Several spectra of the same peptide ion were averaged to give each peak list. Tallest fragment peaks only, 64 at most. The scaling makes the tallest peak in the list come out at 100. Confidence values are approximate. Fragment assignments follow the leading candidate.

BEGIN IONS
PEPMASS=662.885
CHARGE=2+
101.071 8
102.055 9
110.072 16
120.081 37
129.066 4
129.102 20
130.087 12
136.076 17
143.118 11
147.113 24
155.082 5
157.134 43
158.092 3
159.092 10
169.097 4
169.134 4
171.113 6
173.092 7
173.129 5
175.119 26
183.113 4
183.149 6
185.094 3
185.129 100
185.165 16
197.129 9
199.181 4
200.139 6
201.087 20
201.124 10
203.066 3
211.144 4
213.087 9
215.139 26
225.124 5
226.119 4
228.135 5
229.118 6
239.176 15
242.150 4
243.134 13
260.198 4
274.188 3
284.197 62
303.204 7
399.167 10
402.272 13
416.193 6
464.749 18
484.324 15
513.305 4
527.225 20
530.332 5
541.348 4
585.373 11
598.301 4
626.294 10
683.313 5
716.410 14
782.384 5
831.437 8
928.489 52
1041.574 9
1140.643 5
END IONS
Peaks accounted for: 147.113: y1; 303.204: y3; 402.272: y4; 530.332: y5; 716.410: y6; 831.437: y7; 928.489: y8; 464.749: y8^2+; 1041.574: y9; 1140.643: y10; 185.129: b2; 284.197: b3; 129.102: y1-18; 130.087: y1-17; 513.305: y5-17; 157.134: a2; 183.149: LP-28 internal; 185.094: PD-28 internal; 200.139: QV-28 internal; 211.144: LP internal; 213.087: PD internal; 228.135: QV internal; 399.167: PDW internal; 527.225: PDWQ internal; 626.294: PDWQV internal; 683.313: PDWQVG internal; 101.071: Imm-Q; 159.092: Imm-W
ID: ALVLPDWQVGVK
Certainty: secure
Close rivals: none in contention
PTMs: none; Formula: C63H101N15O16; Theoretical neutral mass: 1323.7551 Da; Matched intensity: 59%; Cleavages seen: 9 of 11; From protein: dTDP-4-dehydrorhamnose reductase (rfbD, P37760); Position in protein: 276-287

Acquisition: Sampled organism(s): Escherichia coli. The technique used to fragment the peptides was HCD.